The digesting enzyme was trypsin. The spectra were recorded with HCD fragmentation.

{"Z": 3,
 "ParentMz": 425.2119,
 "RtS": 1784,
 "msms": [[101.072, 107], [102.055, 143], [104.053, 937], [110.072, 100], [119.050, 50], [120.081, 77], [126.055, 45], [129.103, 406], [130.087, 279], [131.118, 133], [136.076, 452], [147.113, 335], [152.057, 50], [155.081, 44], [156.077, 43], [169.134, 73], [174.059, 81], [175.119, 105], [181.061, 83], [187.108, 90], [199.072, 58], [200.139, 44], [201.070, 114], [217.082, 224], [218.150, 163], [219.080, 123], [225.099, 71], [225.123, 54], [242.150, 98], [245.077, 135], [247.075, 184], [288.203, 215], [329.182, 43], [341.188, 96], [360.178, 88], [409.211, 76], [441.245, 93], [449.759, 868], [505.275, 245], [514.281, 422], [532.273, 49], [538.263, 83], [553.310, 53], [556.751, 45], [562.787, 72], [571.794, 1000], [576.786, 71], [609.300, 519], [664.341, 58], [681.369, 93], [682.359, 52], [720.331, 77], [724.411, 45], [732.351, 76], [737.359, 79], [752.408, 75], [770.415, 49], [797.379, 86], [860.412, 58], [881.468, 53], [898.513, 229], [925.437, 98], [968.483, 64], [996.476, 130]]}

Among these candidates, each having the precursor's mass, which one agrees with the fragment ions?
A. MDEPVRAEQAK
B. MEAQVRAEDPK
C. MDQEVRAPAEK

It's A: MDEPVRAEQAK. Matches among the b and y ions: 7 for A, 2 for B and 4 for C.

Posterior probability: 99%
Ions assigned: 101.072 Q immonium; 102.055 E immonium; 104.053 M immonium; 129.103 y1-H2O; 130.087 y1-NH3; 147.113 y1; 200.139 y2-H2O; 217.082 int. DE-CO; 218.150 y2; 219.080 a2; 245.077 int. DE; 247.075 b2; 329.182 y3-NH3; 441.245 y8-NH3²⁺; 449.759 y8²⁺; 505.275 y9-H2O²⁺; 514.281 y9²⁺; 553.310 int. PVRAE; 562.787 y10-H2O²⁺; 571.794 y10²⁺; 681.369 int. PVRAEQ; 898.513 y8